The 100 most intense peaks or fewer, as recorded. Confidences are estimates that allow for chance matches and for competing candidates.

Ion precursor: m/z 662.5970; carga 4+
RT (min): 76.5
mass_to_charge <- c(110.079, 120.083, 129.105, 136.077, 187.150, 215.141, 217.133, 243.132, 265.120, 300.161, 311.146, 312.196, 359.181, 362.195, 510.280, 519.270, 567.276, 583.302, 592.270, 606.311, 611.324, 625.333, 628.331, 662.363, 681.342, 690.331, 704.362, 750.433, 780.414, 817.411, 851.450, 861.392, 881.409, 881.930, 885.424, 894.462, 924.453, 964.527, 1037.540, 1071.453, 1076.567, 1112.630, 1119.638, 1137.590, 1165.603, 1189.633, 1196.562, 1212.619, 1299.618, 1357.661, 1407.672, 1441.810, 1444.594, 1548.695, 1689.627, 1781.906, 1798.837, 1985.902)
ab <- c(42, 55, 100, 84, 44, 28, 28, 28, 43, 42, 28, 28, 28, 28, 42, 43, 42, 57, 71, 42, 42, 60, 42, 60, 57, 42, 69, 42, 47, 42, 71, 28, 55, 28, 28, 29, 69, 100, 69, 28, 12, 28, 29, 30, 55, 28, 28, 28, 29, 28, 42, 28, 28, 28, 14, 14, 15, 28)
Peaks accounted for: 136.08 -> imm(Y); 519.27 -> b9 2+; 583.30 -> b10 2+; 704.36 -> b13 2+; 780.41 -> y6; 851.45 -> y7; 924.45 -> b8; 964.53 -> y8; 1037.54 -> b9; 1165.60 -> b10; 1407.67 -> b13
Peptide call: TGHTLREELQAGNIYIADYEILK (probable, 90%)
Chemical formula: C118H187N31O38
Calculated mass: 2646.3653 Da
Error: -2.4 ppm
Explained intensity: 29%
Cleavages seen: 7 of 22
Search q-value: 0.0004
Observed mass: 2646.359 Da
Stretches of unproven order: T1-E8, A11-N13, I14-Y15, D18-K23

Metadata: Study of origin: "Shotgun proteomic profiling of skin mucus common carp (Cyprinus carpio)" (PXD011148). Species: Cyprinus carpio. Recorded for this sample: material: skin mucus; treatment: Ichthyophthirius multifiliis exposure by cohabitation; time: 9 days post-exposure; group: exposed 9 days. Proteolysis was carried out with trypsin. The data come from TripleTOF 5600.